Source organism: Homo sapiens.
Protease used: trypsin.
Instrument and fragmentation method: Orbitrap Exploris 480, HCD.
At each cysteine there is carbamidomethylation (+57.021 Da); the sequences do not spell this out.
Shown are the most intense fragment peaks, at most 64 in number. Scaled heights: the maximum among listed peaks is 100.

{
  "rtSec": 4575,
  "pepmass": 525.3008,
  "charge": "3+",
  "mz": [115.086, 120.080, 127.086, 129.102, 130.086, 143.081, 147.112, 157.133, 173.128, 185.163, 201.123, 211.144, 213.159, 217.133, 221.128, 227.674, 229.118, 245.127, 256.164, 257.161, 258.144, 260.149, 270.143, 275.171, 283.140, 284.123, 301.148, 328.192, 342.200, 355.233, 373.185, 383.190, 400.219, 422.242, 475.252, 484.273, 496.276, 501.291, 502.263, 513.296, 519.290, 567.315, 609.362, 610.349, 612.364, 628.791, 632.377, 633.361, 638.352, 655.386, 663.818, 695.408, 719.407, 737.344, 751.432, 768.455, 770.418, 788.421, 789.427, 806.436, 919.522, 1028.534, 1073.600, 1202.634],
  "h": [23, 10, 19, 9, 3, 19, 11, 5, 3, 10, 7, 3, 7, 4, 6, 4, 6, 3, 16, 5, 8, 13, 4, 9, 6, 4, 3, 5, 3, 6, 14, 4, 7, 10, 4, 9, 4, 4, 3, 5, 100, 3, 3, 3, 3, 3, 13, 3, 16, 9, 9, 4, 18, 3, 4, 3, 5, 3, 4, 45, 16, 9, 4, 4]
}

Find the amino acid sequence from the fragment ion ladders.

The precursor is at m/z 525.3008, its charge is 3+, and its neutral mass is 1572.881 Da.

In the y series, reading runs from the C-terminus and begins at water plus a proton (19.018):
y1 147.112: +128.094 = K
y2 275.171: +128.059 = Q
y3 422.242: +147.071 = F
y4 519.290: +97.048 = P
y5 632.377: +113.087 = L/I
y6 719.407: +87.030 = S
y7 806.436: +87.029 = S
y8 919.522: +113.086 = L/I
Taking the last y ion from MH+ leaves 654.37 = residues left unassigned

b series from the N-terminal end, starting value H+ (1.007):
b2 143.081: +142.074 = a mass that would fit A + A
b3 256.164: +113.083 = L/I
b4 355.233: +99.069 = V
b5 484.273: +129.040 = E
b7 768.455: +284.182 = a gap that may be K + R (this step gives no order)

b 484.273 plus y 919.522 differs from the neutral mass plus two protons by 171.10 = K(+43.01)

Combined: [142.074 Da]LVEK[+43.0058]LSSLPFQK. These steps give only the mass of each gap. Each L may be isoleucine.

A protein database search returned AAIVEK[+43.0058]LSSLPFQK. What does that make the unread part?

142.074: AA, 142.074 by calculation
Its calculated mass is 1572.888 Da, and the precursor gives 1572.881.

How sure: strong, 90%
What each peak is: 115.086 -> a2, 120.080 -> F immonium, 129.102 -> y1-H2O, 130.086 -> y1-NH3, 143.081 -> b2, 147.112 -> y1, 173.128 -> int. LS-CO, 185.163 -> int. IV-CO, 201.123 -> int. LS, 211.144 -> int. LP, 213.159 -> int. IV, 217.133 -> int. PF-CO, 229.118 -> int. VE, 245.127 -> int. PF, 256.164 -> b3, 257.161 -> y2-H2O, 258.144 -> y2-NH3, 260.149 -> y4²⁺, 275.171 -> y2, 283.140 -> int. EK[+43.0058]-H2O, 301.148 -> int. EK[+43.0058], 328.192 -> b6²⁺, 342.200 -> int. IVE, 355.233 -> b4, 373.185 -> int. PFQ, 400.219 -> int. VEK[+43.0058], 422.242 -> y3, 484.273 -> b5, 502.263 -> y4-NH3, 519.290 -> y4, 632.377 -> y5, 638.352 -> b6-NH3, 719.407 -> y6, 751.432 -> b7-NH3, 768.455 -> b7, 788.421 -> y7-H2O, 806.436 -> y7, 919.522 -> y8, 1073.600 -> y9-NH3, 1202.634 -> y10-NH3